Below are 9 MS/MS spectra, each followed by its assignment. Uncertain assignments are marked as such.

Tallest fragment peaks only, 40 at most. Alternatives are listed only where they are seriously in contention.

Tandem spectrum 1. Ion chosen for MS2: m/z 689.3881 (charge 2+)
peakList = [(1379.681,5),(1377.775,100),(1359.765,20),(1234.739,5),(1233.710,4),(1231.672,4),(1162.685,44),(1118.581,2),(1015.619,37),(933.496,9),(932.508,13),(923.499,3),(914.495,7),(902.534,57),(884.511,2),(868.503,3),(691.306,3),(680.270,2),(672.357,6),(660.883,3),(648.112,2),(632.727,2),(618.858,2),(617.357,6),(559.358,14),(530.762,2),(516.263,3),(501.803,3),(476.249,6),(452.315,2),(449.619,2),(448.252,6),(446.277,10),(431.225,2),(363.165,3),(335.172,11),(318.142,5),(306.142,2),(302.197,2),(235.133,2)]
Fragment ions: y(3) at 446.277 | y(4) at 559.358 | y(6) at 902.534 | y(7) at 1015.619 | y(8) at 1162.685 | y(9) at 1233.710 | y(9)(2+) at 617.357 | y(10)(2+) at 660.883 | b(4) at 363.165 | b(5) at 476.249 | b(8) at 932.508 | b(9) at 1118.581 | b(10) at 1231.672 | y(6)-H2O at 884.511 | b(8)-H2O at 914.495 | a(4) at 335.172 | a(5) at 448.252 | parent at 1377.775 | int SAF at 306.142
Top candidate: GSAFLK[hydroxyisobutyryl]ELWLK
Conf.: moderate

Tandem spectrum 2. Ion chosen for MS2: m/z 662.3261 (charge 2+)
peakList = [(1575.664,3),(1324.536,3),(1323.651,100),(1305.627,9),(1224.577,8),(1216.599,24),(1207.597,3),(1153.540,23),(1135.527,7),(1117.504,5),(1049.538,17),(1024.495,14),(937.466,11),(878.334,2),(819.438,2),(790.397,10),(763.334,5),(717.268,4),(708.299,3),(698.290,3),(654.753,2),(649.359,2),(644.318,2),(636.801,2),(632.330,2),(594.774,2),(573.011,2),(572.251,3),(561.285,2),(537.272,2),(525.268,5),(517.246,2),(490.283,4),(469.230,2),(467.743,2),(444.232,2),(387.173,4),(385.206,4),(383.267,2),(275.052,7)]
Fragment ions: y(3) at 490.283 | y(6) at 790.397 | y(7) at 937.466 | y(8) at 1024.495 | y(9) at 1153.540 | y(10) at 1224.577 | b(7) at 763.334 | y(9)-H2O at 1135.527 | parent at 1323.651
Top candidate: VAESFNDAK[hydroxyisobutyryl]EK
Conf.: moderate
Lower-ranked matches: VAESFNDAKEK[hydroxyisobutyryl] [very low]
Taxon: Mus musculus

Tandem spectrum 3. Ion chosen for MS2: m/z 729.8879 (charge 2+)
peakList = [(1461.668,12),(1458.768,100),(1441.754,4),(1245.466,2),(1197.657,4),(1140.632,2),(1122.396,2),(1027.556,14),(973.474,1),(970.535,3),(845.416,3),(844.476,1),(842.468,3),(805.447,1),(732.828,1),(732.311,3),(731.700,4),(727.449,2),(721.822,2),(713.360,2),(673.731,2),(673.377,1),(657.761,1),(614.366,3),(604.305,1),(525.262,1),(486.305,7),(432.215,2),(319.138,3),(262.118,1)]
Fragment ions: y(3) at 486.305 | y(4) at 614.366 | y(5) at 727.449 | y(6) at 842.468 | y(7) at 970.535 | y(8) at 1027.556 | y(9) at 1140.632 | y(10) at 1197.657 | b(2) at 262.118 | b(3) at 319.138 | b(8) at 845.416 | b(9) at 973.474 | parent at 1458.768
Top candidate: NFGIGQDIQPK[hydroxyisobutyryl]R
Conf.: high
Bond coverage: 8 of 11; Taxon: Mus musculus; Order not fixed by the main ion series: N1-F2, P10-R12

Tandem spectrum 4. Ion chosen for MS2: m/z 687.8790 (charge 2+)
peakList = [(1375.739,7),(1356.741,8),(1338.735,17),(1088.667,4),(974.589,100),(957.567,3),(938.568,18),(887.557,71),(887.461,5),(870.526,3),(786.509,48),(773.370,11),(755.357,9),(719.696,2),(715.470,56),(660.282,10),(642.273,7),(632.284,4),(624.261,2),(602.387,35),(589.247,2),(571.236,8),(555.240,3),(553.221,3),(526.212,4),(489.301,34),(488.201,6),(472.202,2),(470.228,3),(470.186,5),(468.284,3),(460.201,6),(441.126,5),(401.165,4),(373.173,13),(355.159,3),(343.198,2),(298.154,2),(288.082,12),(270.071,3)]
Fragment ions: y(3) at 489.301 | y(4) at 602.387 | y(5) at 715.470 | y(6) at 786.509 | y(7) at 887.557 | y(8) at 974.589 | b(3) at 288.082 | b(4) at 401.165 | b(5) at 488.201 | b(6) at 589.247 | b(7) at 660.282 | b(8) at 773.370 | y(7)-NH3 at 870.526 | y(8)-NH3 at 957.567 | b(3)-H2O at 270.071 | b(5)-H2O at 470.186 | b(6)-H2O at 571.236 | b(7)-H2O at 642.273 | b(8)-H2O at 755.357 | a(4) at 373.173 | a(5) at 460.201 | int K[hydroxyisobutyryl]Q at 343.198
Top candidate: GDDLSTAILK[hydroxyisobutyryl]QK
Conf.: high
Bond coverage: 7 of 11; Taxon: Mus musculus; Order not fixed by the main ion series: G1-D3, K10-K12

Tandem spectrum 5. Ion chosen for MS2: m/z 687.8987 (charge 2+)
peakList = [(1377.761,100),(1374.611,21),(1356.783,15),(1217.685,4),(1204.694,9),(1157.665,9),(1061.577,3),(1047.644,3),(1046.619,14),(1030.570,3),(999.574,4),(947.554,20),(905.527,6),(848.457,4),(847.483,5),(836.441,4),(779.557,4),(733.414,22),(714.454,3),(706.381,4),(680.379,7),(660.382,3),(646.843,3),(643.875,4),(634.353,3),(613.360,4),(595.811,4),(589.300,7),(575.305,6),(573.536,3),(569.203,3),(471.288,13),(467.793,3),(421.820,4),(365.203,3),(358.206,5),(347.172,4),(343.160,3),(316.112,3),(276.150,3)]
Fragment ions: y(3) at 358.206 | y(4) at 471.288 | y(5) at 634.353 | y(6) at 733.414 | y(7) at 947.554 | y(8) at 1046.619 | y(10) at 1204.694 | y(11)-NH3(2+) at 643.875 | b(9)-H2O at 999.574
Top candidate: AVGTVK[hydroxyisobutyryl]VYLPNK
Conf.: high
Bond coverage: 7 of 11; Taxon: Mus musculus; Order not fixed by the main ion series: A1-V2, G3-T4, P10-K12

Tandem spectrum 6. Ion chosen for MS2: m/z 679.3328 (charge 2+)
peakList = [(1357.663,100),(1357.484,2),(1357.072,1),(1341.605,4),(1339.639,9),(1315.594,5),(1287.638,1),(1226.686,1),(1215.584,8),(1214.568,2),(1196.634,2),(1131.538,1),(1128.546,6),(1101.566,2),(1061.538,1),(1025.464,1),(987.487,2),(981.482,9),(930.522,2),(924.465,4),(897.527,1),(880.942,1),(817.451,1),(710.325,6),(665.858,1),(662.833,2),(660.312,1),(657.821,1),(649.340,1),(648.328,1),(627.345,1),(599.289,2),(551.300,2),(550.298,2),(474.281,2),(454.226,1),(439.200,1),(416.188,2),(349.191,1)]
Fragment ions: y(4) at 550.298 | y(5) at 710.325 | y(6) at 924.465 | y(7) at 981.482 | y(8) at 1128.546 | y(9) at 1215.584 | b(6) at 648.328 | y(6)-NH3(2+) at 454.226 | y(9)-H2O(2+) at 599.289 | b(5)-H2O at 416.188 | parent at 1357.663
Top candidate: AASFGK[hydroxyisobutyryl]C[Carbamidomethyl]FLDR
Conf.: high
Bond coverage: 6 of 10; Taxon: Mus musculus; Order not fixed by the main ion series: F8-R11

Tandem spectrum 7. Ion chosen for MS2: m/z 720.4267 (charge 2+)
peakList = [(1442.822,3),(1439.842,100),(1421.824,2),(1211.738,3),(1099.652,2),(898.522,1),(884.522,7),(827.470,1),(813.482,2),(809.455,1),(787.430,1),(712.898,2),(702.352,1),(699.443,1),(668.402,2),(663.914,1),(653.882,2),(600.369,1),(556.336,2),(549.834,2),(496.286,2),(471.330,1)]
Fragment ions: y(4) at 471.330 | y(5) at 600.369 | y(6) at 699.443 | y(7) at 813.482 | y(8) at 884.522 | y(9)(2+) at 549.834 | y(10) at 1211.738 | b(4) at 556.336 | parent at 1439.842
Top candidate: DLLK[hydroxyisobutyryl]ANVEKPVK
Conf.: low

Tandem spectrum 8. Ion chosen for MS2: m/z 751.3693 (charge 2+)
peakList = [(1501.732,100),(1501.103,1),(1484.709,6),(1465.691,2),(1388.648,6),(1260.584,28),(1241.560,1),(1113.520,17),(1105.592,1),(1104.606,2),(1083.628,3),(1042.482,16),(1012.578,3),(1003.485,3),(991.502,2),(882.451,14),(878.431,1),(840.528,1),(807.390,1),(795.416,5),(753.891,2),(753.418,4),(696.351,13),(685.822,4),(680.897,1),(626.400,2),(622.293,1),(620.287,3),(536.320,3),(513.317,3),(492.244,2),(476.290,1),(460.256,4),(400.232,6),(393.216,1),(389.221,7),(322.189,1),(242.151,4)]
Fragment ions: y(2) at 322.189 | y(3) at 536.320 | y(4) at 696.351 | y(5) at 795.416 | y(6) at 882.451 | y(7) at 1042.482 | y(8) at 1113.520 | y(9) at 1260.584 | y(10) at 1388.648 | b(2) at 242.151 | b(3) at 389.221 | b(4) at 460.256 | b(5) at 620.287 | y(10)-H2O(2+) at 685.822 | parent at 1501.732
Top candidate: IQFAC[Carbamidomethyl]SVC[Carbamidomethyl]K[hydroxyisobutyryl]FR
Conf.: high
Bond coverage: 9 of 10; Taxon: Mus musculus; Order not fixed by the main ion series: F10-R11

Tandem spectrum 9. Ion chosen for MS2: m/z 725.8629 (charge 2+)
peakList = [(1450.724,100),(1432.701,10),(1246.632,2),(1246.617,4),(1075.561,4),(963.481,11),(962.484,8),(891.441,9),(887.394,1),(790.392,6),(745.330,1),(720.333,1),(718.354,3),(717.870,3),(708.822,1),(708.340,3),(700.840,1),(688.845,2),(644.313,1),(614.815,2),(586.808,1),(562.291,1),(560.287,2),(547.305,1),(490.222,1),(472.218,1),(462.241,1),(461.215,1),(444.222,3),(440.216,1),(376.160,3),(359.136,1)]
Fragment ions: y(4) at 547.305 | y(6) at 790.392 | y(7) at 891.441 | y(8) at 962.484 | y(9) at 1075.561 | y(11) at 1246.632 | b(4) at 376.160 | b(6) at 560.287 | y(11)-H2O(2+) at 614.815 | y(12)-NH3(2+) at 688.845 | b(4)-NH3 at 359.136 | b(5)-NH3 at 472.218 | b(7)-NH3 at 644.313 | b(9)-NH3 at 887.394 | parent at 1450.724
Top candidate: GFGNIATNEDAK[hydroxyisobutyryl]K
Conf.: moderate
Lower-ranked matches: GFGNIATNEDAKK[hydroxyisobutyryl] [very low]
Taxon: Mus musculus

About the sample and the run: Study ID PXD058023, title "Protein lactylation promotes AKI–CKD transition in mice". The sample was taken from Mus musculus. For digestion, trypsin was used. Recorded on timsTOF Pro. Multiply charged fragments may be listed at their singly charged m/z, since the data were charge-deconvoluted.